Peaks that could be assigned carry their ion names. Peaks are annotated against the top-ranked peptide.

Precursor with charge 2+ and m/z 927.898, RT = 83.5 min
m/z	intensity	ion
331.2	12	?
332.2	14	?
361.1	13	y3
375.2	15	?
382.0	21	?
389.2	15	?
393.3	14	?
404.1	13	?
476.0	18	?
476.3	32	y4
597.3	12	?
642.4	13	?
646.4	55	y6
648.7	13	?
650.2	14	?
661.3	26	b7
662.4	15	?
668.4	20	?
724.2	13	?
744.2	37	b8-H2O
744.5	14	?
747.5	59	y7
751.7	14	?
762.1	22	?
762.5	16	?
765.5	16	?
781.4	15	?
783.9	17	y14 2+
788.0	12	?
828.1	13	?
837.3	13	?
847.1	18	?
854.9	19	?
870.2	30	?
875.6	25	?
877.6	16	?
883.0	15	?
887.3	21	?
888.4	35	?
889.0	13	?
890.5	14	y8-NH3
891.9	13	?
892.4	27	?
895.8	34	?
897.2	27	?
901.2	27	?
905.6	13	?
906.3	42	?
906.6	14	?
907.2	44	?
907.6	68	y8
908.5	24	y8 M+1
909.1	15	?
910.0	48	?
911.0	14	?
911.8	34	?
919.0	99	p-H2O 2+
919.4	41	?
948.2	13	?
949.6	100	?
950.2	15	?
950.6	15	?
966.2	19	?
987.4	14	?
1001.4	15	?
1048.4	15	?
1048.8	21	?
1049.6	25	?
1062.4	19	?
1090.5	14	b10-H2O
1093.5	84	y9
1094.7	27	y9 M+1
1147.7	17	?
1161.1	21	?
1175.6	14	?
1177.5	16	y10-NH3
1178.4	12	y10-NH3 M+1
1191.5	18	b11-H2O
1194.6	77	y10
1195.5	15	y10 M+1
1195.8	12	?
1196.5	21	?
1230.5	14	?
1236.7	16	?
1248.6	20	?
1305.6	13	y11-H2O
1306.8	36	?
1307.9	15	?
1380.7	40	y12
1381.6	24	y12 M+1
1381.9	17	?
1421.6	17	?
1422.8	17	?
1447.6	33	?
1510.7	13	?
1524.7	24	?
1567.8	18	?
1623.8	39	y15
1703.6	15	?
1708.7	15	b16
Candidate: AC[Carbamidomethyl]GGEGETWC[Carbamidomethyl]TGLDTLK (confident, 99%)
Modifications: carbamidomethylation on C2 and carbamidomethylation on C10 | Elemental formula: C76H119N21O29S2 | Calculated mass: 1853.7924 Da | Backbone bonds with an ion: 11 of 16 | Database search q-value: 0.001 | Protein match: Fructose-bisphosphate aldolase (AB1Y20_009812, A0AB34K5M0) | Residues: 147-163 | Species: Prymnesium parvum | Measured neutral mass: 1853.781 Da | Cleavage: one end was not made by the enzyme | Residues whose order the peaks leave open: A1-C2, G4-E5, G6-E7, G12-L13, T15-L16

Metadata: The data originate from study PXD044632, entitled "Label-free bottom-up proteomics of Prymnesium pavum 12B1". Derived from Prymnesium parvum. The sample: strain: 12B1; material: lyophilized cell pellet; extract: tryptic peptides (urea/SDS lysate). The digest was prepared with trypsin. Spectra were acquired by CID fragmentation; the instrument was Orbitrap Fusion. MS2 resolution: low (0.5 m/z tolerance).